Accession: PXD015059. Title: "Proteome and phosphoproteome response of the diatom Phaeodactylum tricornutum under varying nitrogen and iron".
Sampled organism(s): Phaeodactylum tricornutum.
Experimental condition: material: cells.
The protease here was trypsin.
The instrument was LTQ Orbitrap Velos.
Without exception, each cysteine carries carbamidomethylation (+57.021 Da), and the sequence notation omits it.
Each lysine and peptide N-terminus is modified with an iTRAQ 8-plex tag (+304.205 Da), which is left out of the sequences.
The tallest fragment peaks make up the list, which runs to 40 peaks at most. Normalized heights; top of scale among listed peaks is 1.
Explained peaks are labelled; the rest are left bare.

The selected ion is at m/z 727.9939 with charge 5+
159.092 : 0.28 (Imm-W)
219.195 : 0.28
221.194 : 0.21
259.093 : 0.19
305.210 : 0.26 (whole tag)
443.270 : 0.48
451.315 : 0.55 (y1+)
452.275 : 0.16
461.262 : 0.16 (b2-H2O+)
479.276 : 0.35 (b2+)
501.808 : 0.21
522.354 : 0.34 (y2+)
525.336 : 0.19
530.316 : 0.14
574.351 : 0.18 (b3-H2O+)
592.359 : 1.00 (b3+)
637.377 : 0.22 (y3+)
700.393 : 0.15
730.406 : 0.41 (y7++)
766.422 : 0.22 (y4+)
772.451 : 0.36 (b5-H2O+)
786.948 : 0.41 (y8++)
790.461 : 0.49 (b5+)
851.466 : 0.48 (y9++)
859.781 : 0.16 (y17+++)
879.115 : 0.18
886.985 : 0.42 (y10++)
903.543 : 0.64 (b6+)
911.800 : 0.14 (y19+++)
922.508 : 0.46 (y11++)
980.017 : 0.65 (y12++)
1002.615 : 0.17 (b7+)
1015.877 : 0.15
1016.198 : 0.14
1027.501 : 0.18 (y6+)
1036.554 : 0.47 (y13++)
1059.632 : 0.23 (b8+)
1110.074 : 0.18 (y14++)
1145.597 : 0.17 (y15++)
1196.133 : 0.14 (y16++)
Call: SSIPTLVGWTAM(ox)LDAAELKNM(ox)EDAK
Est. probability: 0.99
Mods: oxidation on M12 and oxidation on M21 | Chemical formula: C138[13C]21H263N38[15N]3O50S2 | Theoretical neutral mass: 3634.9354 Da | Mass error: -0.6 ppm | From protein: Uncharacterized protein (PTTT1_LOCUS3457, A0A8J9X2T6) | Protein's organism: Phaeodactylum tricornutum